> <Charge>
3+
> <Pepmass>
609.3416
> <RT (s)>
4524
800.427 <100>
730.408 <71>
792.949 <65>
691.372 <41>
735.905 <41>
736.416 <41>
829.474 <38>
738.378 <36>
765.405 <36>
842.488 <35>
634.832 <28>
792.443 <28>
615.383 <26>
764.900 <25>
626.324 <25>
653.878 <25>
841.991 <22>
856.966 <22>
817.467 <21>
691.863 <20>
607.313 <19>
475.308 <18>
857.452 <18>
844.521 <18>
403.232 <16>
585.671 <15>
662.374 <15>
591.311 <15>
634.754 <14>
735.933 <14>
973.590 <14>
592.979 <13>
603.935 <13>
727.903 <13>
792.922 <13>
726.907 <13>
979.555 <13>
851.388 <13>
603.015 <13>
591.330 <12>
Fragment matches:
m/z 738.378: y6
m/z 979.555: y8 +KL
m/z 591.311: y10++ +SD
m/z 634.832: y11++ +S
m/z 691.372: y12++ +L
m/z 764.900: y13++ +F
m/z 800.427: y14++ +A
m/z 856.966: y15++ +L
m/z 626.324: y11-NH3++
m/z 735.905: b14-H2O++
m/z 736.416: b14-NH3++
m/z 765.405: y13++ isotope
Best match: LLAFLSSDKLDATLYR - 99%
Mods: none
Elemental formula: C84H136N20O25
Intensity explained: 41%
Backbone bonds with an ion: 8 of 15
Precursor neutral mass: 1825.003 Da
Likely also present: GHYTIGKEIVDLVLDR/3 at m/z 610.00, with y3 403.232, y5 615.383, y6 730.408, y7 829.474

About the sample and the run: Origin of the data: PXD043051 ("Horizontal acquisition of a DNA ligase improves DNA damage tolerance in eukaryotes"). Biological source: Adineta vaga. Sample conditions: material: whole animal soluble protein extract. Digested with trypsin. Acquisition instrument: timsTOF Pro.